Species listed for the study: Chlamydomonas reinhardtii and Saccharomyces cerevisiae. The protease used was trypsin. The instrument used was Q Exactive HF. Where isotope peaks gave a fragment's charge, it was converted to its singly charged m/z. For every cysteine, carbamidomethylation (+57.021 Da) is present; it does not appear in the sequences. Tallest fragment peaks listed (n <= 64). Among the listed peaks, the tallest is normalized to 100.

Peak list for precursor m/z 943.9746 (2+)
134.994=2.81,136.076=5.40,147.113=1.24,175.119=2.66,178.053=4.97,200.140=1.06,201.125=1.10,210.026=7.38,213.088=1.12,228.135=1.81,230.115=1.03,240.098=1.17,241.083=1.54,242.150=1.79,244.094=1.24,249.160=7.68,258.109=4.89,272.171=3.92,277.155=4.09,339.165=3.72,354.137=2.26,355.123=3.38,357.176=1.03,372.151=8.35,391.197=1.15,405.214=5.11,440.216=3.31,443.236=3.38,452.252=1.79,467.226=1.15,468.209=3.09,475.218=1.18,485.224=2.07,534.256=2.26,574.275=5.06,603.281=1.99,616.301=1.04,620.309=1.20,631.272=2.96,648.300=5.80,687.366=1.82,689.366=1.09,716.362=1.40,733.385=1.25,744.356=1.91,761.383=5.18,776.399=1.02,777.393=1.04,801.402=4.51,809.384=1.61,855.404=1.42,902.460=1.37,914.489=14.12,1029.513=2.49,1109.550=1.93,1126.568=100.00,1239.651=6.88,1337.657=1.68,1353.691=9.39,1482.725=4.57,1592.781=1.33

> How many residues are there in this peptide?
A total of 16 residues.

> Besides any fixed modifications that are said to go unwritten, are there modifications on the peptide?
Nope.

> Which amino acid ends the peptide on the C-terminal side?
Arginine (R).

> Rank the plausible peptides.
YIQENIPDLNIMGNPR
Match confidence: confident
Other contenders: none close

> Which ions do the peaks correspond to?
y1 175.119, y2 272.171, y4 443.236, y5 574.275, y6 687.366, y7 801.402, y8 914.489, y9 1029.513, y10 1126.568, y11 1239.651, y12 1353.691, y13 1482.725, b2 277.155, b3 405.214, b4 534.256, b5 648.300, b6 761.383, y10-17 1109.550, y14-18 1592.781, b5-17 631.272, b6-17 744.356, a2 249.160, a6 733.385, int NI-28 200.140, int PD 213.088, int NI 228.135, int QE-28 230.115, int QE-18 240.098, int IQ 242.150, int EN 244.094, int QE 258.109, int ENI-18 339.165, int ENI 357.176, int QEN 372.151, int NIPD 440.216, immonium Y 136.076

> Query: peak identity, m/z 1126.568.
For m/z 1126.568, the assignment is y10: the last 10 residues (PDLNIMGNPR), charge 1+.

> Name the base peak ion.
The peak at m/z 1126.568 belongs to y10, i.e. the last 10 residues (PDLNIMGNPR), charge 1+.

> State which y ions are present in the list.
y1, y2, y4, y5, y6, y7, y8, y9, y10, y11, y12 and y13.